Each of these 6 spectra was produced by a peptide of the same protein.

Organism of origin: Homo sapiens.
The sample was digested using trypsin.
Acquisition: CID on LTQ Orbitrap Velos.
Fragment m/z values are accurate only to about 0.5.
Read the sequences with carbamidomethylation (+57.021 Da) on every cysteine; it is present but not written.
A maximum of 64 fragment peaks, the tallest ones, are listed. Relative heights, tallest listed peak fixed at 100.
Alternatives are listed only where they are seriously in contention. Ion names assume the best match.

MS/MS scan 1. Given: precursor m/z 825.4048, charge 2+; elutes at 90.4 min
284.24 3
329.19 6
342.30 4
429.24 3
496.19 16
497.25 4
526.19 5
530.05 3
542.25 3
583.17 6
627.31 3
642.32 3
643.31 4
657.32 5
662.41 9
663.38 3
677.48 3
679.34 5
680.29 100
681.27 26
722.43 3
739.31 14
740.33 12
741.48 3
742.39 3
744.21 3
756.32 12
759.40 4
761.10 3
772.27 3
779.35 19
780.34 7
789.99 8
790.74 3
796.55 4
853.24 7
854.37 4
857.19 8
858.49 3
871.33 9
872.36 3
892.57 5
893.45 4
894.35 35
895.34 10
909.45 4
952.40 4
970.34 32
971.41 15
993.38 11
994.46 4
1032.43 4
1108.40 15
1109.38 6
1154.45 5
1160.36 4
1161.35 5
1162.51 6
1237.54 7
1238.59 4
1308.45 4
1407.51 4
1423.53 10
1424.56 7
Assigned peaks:
| m/z | ion |
|---|---|
| 680.29 | y6 |
| 894.35 | y8 |
| 970.34 | b9 |
| 681.27 | y6 isotope |
| 779.35 | y7 |
| 496.19 | y4 |
| 971.41 | b9 isotope |
| 1108.40 | y10 |
| 739.31 | b7-NH3 |
| 756.32 | b7 |
| 993.38 | y9 |
| 895.34 | y8 isotope |
| 1423.53 | y13 |
| 871.33 | b8 |
| 853.24 | b8-H2O |
| 1424.56 | y13 isotope |
| 1237.54 | y11 |
| 780.34 | y7 isotope |
| 1109.38 | y10 isotope |
| 583.17 | y5 |
| 657.32 | b6 |
| 1154.45 | b11 |
| 952.40 | b9-H2O |
| 1238.59 | y11 isotope |
| 854.37 | b8-H2O isotope |
| 994.46 | y9 isotope |
| 1308.45 | y12 |
| 872.36 | b8 isotope |
| 542.25 | b5 |
| 284.24 | y2 |
Top hit: LLDAEDVDVPSPDEK(+8.01) - 99%

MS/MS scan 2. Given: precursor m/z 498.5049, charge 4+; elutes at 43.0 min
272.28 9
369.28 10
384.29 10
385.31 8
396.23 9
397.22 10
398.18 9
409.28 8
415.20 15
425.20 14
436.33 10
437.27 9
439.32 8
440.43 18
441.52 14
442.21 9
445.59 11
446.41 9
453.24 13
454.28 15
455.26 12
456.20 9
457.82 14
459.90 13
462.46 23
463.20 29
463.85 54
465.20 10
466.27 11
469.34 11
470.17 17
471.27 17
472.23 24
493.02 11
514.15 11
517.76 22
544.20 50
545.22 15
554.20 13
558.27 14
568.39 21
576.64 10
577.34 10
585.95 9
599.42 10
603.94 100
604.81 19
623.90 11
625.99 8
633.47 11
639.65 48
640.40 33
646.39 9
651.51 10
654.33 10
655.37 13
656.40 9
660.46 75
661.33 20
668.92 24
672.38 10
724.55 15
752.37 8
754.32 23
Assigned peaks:
| m/z | ion |
|---|---|
| 603.94 | b10 2+ |
| 660.46 | b11 2+ |
| 544.20 | y4 |
| 568.39 | b9 2+ or b5-H2O |
| 724.55 | b12 2+ |
| 545.22 | y4 isotope |
| 415.20 | y3 |
| 672.38 | y5 |
Top hit: LHQAK(+8.01)EQYEALQEETR(+10.01) - 99%

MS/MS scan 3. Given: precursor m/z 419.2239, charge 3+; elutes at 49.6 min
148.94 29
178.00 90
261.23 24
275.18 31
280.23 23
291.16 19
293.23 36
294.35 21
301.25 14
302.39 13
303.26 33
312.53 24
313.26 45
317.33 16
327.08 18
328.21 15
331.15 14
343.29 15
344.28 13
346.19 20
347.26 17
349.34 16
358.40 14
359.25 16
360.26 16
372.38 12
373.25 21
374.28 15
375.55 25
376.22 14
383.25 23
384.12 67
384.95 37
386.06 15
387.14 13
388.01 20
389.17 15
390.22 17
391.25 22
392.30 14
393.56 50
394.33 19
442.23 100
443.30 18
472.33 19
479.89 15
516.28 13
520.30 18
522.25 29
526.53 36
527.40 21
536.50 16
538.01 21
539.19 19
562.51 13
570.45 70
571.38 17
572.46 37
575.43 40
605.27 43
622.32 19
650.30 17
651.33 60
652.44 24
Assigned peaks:
| m/z | ion |
|---|---|
| 442.23 | y3 |
| 651.33 | b5 |
| 313.26 | y2 |
| 605.27 | y4 |
| 303.26 | y4 2+ |
| 522.25 | b4 |
| 652.44 | b5 isotope |
| 280.23 | b2 |
| 472.33 | b7 2+ |
| 443.30 | y3 isotope |
| 536.50 | b8 2+ |
Top hit: LR(+10.01)LEEYEQR(+10.01) - 99%

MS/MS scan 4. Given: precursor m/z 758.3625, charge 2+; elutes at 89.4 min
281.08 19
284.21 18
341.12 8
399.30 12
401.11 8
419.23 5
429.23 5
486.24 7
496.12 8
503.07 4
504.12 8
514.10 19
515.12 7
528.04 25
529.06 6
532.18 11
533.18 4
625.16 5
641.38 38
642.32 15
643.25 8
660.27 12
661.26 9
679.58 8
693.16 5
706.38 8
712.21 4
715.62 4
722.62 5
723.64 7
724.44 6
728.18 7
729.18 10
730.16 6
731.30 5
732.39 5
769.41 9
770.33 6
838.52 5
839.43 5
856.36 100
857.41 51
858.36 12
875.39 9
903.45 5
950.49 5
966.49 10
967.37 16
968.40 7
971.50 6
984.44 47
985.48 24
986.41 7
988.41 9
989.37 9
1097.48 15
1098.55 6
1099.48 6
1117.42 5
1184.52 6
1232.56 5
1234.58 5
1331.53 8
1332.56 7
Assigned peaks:
| m/z | ion |
|---|---|
| 856.36 | y7 |
| 857.41 | y7 isotope |
| 984.44 | y8 |
| 641.38 | y5 |
| 985.48 | y8 isotope |
| 514.10 | b5-H2O |
| 284.21 | y2 |
| 967.37 | y8-NH3 |
| 1097.48 | y9 |
| 642.32 | y5 isotope |
| 399.30 | y3 |
| 660.27 | b6 |
| 532.18 | b5 |
| 966.49 | y8-H2O |
| 769.41 | y6 |
| 988.41 | b9 |
| 875.39 | b8 |
| 401.11 | b4-H2O |
| 504.12 | a5 |
| 1331.53 | b12 |
| 515.12 | b5-H2O isotope |
| 968.40 | y8-NH3 isotope |
| 1332.56 | b12 isotope |
| 971.50 | b9-NH3 |
| 1099.48 | b10-H2O |
| 1184.52 | y10 |
| 1098.55 | y9 isotope |
| 419.23 | b4 |
| 1232.56 | b11 |
| 839.43 | y7-NH3 |
| 1117.42 | b10 |
| 838.52 | y7-H2O |
| 533.18 | b5 isotope |
Top hit: DTDSLQSQIEDVR(+10.01) - 99%

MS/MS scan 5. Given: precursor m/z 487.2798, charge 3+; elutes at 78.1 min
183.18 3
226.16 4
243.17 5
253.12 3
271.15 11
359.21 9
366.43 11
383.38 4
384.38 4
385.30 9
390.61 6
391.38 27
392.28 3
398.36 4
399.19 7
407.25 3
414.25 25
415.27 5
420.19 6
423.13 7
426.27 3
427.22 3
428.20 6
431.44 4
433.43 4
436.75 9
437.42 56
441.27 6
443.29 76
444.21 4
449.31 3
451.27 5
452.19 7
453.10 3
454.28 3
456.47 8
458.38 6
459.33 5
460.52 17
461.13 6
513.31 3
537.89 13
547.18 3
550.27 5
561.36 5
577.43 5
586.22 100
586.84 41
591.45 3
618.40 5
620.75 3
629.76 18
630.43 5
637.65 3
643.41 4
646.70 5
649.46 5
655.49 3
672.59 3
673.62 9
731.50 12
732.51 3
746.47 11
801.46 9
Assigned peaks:
| m/z | ion |
|---|---|
| 586.22 | y10 2+ |
| 391.38 | y10 3+ |
| 537.89 | y9 2+ |
| 731.50 | y6 |
| 271.15 | b4-H2O |
| 366.43 | y6 2+ |
| 673.62 | y12 2+ |
| 359.21 | y9 3+ |
| 732.51 | y6 isotope |
Top hit: GGSSPETLPSLLK(+8.01)R(+10.01) - 99%

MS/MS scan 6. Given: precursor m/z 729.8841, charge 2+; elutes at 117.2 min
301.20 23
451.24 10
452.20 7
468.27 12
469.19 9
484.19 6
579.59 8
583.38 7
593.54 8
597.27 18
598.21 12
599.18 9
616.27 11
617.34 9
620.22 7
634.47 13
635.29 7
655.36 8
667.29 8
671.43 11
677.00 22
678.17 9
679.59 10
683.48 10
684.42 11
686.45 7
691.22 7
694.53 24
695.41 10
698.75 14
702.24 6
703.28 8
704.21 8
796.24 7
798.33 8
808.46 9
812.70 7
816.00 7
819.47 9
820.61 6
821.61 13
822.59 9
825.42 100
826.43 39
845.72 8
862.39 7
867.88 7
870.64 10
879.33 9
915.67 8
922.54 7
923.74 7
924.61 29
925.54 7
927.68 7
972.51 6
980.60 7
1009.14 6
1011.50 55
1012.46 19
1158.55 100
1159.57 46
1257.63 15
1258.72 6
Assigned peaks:
| m/z | ion |
|---|---|
| 1158.55 | y10 |
| 825.42 | y7 |
| 1011.50 | y9 |
| 1159.57 | y10 isotope |
| 826.43 | y7 isotope |
| 924.61 | y8 |
| 301.20 | b3 |
| 1012.46 | y9 isotope |
| 597.27 | y5 |
| 1257.63 | y11 |
| 468.27 | y4 |
| 616.27 | b6-H2O |
| 451.24 | y4-NH3 |
| 808.46 | y7-NH3 |
| 925.54 | y8 isotope |
| 862.39 | b8 |
| 1258.72 | y11 isotope |
Top hit: NSVFSVLDEEIAK(+8.01) - 99%

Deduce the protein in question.
Microtubule-actin cross-linking factor 1, isoforms 1/2/3/4/5 (MACF1, Q9UPN3).